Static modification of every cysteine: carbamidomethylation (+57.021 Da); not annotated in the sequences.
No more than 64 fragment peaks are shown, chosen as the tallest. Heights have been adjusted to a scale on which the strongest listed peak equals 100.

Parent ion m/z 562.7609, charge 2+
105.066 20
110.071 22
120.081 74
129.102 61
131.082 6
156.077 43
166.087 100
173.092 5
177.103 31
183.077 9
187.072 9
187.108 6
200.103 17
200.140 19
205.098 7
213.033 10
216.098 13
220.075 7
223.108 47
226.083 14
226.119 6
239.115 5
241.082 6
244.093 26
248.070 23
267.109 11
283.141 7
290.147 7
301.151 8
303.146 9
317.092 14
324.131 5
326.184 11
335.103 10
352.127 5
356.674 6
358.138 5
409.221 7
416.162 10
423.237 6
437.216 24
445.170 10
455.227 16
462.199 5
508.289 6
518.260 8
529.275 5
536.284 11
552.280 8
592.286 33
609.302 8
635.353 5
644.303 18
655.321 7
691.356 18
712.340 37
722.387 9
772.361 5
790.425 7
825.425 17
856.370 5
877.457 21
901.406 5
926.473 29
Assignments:
* 110.071 = immonium H
* 156.077 = y1
* 220.075 = a2
* 248.070 = b2
* 317.092 = b3-H2O
* 324.131 = internal-HEG
* 326.184 = y3
* 335.103 = b3
* 416.162 = b4-H2O
* 423.237 = internal-SVVH
* 437.216 = y4-H2O
* 455.227 = y4
* 592.286 = y5
* 691.356 = y6
* 790.425 = y7
* 856.370 = b8
* 877.457 = y8
Suggested sequence: SCSVVHEGLH, probability 99%
Modified residues: only the fixed ones
Matched intensity: 27%
Neutral mass: 1123.507 Da
Specificity: one end was not made by the enzyme

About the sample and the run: The sample comes from Caenorhabditis elegans. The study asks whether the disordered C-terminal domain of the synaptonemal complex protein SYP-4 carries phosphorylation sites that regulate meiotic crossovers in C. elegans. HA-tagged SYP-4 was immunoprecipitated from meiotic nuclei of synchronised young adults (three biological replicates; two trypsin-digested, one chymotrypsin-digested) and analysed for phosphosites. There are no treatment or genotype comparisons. Experimental condition: strain: syp-4::ha(ie29); gfp::cosa-1(meIs8); genotype: HA-tagged SYP-4, GFP-tagged COSA-1; material: meiotic nuclei from germline; time: young adult (48 hours after L1); medium: peptone-enriched nematode growth medium with E. coli OP50; treatment: bait: anti-HA antibody (SYP-4::HA); extract: anti-HA immunoprecipitation, in-gel digestion. Peptides were generated by digestion with chymotrypsin.